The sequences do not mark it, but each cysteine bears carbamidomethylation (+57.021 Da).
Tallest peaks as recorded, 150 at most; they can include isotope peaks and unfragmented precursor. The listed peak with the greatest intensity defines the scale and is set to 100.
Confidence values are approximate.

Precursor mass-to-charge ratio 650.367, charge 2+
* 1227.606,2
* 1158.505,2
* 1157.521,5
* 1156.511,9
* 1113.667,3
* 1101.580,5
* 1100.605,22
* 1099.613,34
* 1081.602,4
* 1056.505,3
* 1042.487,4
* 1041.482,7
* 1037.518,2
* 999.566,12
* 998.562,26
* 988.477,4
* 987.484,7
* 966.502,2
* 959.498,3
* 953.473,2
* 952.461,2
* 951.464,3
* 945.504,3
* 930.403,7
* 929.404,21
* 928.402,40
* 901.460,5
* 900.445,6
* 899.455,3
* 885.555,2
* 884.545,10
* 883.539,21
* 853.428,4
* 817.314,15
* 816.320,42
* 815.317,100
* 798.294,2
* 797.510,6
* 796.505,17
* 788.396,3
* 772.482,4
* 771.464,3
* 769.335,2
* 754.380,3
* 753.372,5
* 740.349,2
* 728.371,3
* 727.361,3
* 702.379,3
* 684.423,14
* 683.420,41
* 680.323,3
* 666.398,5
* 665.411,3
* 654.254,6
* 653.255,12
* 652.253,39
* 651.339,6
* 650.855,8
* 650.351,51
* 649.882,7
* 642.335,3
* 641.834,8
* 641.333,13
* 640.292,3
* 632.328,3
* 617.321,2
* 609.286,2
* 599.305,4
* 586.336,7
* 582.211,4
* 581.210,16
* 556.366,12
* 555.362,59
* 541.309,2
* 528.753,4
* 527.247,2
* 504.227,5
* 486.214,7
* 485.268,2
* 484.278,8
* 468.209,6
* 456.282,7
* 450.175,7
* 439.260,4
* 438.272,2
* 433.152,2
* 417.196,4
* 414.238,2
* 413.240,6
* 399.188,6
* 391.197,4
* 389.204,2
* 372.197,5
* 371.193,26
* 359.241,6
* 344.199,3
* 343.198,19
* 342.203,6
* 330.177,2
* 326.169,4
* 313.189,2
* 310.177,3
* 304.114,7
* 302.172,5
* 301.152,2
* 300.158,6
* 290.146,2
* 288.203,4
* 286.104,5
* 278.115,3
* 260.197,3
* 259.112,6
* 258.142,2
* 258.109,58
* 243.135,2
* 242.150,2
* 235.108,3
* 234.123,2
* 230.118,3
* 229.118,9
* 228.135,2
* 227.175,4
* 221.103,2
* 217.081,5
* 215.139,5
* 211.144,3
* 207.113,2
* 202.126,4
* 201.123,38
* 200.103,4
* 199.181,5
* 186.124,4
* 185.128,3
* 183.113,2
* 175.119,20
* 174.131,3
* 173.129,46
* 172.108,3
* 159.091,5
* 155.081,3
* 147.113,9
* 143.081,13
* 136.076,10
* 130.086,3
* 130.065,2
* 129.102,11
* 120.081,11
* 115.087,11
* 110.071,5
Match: SLTDSIQPVALR (prob. 0.99)
Chemical formula: C56H98N16O19
Explained intensity: 32%
Bonds covered: 9 of 11
Neutral mass: 1298.719 Da
Residues whose order the peaks leave open: S1-L2, P8-V9
Matched peaks:
a2+: 173.129
a2+ isotope: 174.131
y1+: 175.119
b2-H2O+: 183.113
b2+: 201.123
b2+ isotope: 202.126
internal TDS-H2O: 286.104
y2+: 288.203
b3+: 302.172
internal TDS: 304.114
y3+: 359.241
a4+: 389.204
b4-H2O+: 399.188
b4+: 417.196
internal IQPV: 438.272
b5-H2O+: 486.214
b5+: 504.227
y10-H2O++: 541.309
y5+: 555.362
y5+ isotope: 556.366
b6-H2O+: 599.305
b6+: 617.321
y6-NH3+: 666.398
y6+: 683.420
y6+ isotope: 684.423
b7-H2O+: 727.361
y7+: 796.505
y7+ isotope: 797.510
y8+: 883.539
y8+ isotope: 884.545
y8+ 2nd isotope: 885.555
y9+: 998.562
y9+ isotope: 999.566
y10-H2O+: 1081.602
y10+: 1099.613

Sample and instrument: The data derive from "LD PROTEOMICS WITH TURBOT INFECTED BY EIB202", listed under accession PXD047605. This one is from Scophthalmus maximus. The digest was prepared with trypsin. Fragment spectra were generated by HCD and measured on Q Exactive HF.